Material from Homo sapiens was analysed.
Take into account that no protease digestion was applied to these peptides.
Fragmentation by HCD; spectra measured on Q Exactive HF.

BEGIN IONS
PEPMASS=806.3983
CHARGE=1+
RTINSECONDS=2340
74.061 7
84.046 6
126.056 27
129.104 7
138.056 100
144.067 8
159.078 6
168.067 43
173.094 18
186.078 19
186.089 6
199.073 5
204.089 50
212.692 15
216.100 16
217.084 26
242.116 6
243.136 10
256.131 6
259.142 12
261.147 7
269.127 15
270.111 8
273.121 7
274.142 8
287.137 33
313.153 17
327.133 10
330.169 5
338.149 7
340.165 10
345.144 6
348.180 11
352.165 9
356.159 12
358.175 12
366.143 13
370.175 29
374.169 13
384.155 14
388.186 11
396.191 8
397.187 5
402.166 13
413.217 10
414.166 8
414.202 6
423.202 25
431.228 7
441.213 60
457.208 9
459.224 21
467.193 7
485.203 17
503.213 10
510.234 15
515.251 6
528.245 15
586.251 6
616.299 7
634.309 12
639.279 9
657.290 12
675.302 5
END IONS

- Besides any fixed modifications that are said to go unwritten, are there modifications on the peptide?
  No reportable modification.

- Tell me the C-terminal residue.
  Leucine or isoleucine (L/I)

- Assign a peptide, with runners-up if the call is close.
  {"TATGGASEL": 0.99}

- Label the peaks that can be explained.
  b6-18 = 441.213; internal ATGG = 287.137; b5-18 = 370.175; b6 = 459.224; b2 = 173.094; b4-18 = 313.153; internal TGG = 216.100; b7-18 = 528.245; b8-18 = 657.290; y7 = 634.309; y3 = 348.180; b5 = 388.186; y2-18 = 243.136; b3 = 274.142; y7-18 = 616.299; a1 = 74.061; internal GGAS = 273.121; a6 = 431.228; y2 = 261.147; immonium E-18 = 84.046; internal GASE = 345.144; internal GGA = 186.089; y6-18 = 515.251; y3-18 = 330.169; b8 = 675.302